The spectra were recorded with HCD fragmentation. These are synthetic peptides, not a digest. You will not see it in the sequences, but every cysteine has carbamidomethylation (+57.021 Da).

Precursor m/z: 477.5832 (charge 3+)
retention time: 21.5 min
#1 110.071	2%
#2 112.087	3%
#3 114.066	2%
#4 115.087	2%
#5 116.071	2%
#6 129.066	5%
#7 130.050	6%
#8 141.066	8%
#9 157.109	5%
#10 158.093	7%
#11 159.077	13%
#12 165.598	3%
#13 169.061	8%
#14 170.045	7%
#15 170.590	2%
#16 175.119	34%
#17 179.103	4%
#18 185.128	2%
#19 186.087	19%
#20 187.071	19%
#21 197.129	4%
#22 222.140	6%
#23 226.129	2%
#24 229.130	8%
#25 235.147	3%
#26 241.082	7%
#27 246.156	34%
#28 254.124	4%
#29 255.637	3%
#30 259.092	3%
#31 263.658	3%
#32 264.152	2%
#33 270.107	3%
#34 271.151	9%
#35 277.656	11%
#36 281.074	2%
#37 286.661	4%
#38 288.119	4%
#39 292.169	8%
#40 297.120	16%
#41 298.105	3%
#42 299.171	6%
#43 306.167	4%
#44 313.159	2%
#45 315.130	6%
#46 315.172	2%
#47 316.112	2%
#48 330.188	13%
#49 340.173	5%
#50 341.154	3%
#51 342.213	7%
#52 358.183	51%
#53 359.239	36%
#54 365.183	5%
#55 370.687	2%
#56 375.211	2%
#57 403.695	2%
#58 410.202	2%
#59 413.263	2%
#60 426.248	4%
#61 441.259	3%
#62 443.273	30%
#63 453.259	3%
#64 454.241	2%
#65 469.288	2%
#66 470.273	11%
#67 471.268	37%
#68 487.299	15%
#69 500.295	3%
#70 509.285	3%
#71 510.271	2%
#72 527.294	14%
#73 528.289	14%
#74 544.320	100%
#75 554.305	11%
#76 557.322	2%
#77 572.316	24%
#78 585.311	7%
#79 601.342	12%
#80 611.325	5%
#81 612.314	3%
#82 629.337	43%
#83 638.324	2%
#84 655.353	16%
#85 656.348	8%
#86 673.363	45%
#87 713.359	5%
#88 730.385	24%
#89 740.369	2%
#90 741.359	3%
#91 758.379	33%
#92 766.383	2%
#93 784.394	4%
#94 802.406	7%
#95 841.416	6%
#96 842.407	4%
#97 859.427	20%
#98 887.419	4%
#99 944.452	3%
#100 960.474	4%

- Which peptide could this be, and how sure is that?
  RNSLTGEEGQLAR
Estimated probability: 99%

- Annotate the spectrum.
  - 175.119: y1
- 246.156: y2
- 359.239: y3
- 487.299: y4
- 544.320: y5
- 673.363: y6
- 802.406: y7
- 859.427: y8
- 960.474: y9
- 271.151: b2
- 358.183: b3
- 471.268: b4
- 572.316: b5
- 286.661: b5 2+
- 629.337: b6
- 315.172: b6 2+
- 758.379: b7
- 887.419: b8
- 944.452: b9
- 157.109: y1-H2O
- 158.093: y1-NH3
- 229.130: y2-NH3
- 342.213: y3-NH3
- 469.288: y4-H2O
- 470.273: y4-NH3
- 527.294: y5-NH3
- 264.152: y5-NH3 2+
- 655.353: y6-H2O
- 784.394: y7-H2O
- 841.416: y8-H2O
- 842.407: y8-NH3
- 254.124: b2-NH3
- 340.173: b3-H2O
- 341.154: b3-NH3
- 170.590: b3-H2O 2+
- 453.259: b4-H2O
- 454.241: b4-NH3
- 554.305: b5-H2O
- 277.656: b5-H2O 2+
- 611.325: b6-H2O
- 612.314: b6-NH3
- 306.167: b6-H2O 2+
- 740.369: b7-H2O
- 741.359: b7-NH3
- 370.687: b7-H2O 2+
- 330.188: a3
- 443.273: a4
- 601.342: a6
- 730.385: a7
- 141.066: internal TG-H2O
- 159.077: internal TG
- 169.061: internal GE-H2O
- 185.128: internal LA
- 186.087: internal GQ
- 187.071: internal GE
- 241.082: internal EE-H2O
- 259.092: internal EE
- 270.107: internal TGE-H2O
- 288.119: internal TGE
- 297.120: internal EGQ-H2O
- 298.105: internal GEE-H2O
- 299.171: internal GQL
- 315.130: internal EGQ
- 316.112: internal GEE
- 112.087: R-NH3 immonium

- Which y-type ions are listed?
  y1, y2, y3, y4, y5, y6, y7, y8 and y9.